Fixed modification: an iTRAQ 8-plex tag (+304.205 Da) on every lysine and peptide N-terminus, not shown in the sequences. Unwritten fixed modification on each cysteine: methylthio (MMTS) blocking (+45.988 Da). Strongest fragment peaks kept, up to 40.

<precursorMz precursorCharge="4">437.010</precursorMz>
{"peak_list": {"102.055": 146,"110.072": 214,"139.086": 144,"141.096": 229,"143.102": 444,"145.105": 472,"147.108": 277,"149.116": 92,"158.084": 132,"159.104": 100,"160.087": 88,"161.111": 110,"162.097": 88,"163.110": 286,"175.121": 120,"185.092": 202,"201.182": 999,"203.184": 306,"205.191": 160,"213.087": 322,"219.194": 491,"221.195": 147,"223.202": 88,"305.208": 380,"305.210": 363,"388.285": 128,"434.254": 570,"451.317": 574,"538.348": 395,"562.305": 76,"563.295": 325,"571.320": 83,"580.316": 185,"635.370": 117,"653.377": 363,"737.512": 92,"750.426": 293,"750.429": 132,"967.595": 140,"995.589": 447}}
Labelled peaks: y1 +K 451.317 | y2 +S 538.348 | y3 +D 653.377 | y4 +P 750.429 | b1 +E 434.254 | b2 +E 563.295 | b3 +K 995.589 | y3-H2O 635.370 | a3 967.595 | immonium E 102.055 | whole tag 305.210
Likeliest peptide: EEKPDSK
Posterior probability: 99%
Close rivals: none close
Modified residues: only the fixed ones | Calculated mass: 1744.0135 Da | Intensity explained: 35% | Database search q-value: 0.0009 | Precursor neutral mass: 1744.011 Da | Order taken from the database: none

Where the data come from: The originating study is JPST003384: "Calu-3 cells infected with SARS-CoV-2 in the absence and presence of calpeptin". Source species: Homo sapiens. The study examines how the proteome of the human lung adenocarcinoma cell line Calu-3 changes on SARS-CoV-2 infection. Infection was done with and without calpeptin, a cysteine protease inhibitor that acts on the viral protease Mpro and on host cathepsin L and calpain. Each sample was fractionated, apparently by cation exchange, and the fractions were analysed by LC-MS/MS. Sample details: strain: Calu-3; material: cells. Digestion: trypsin. The instrument in this experiment was TripleTOF 5600.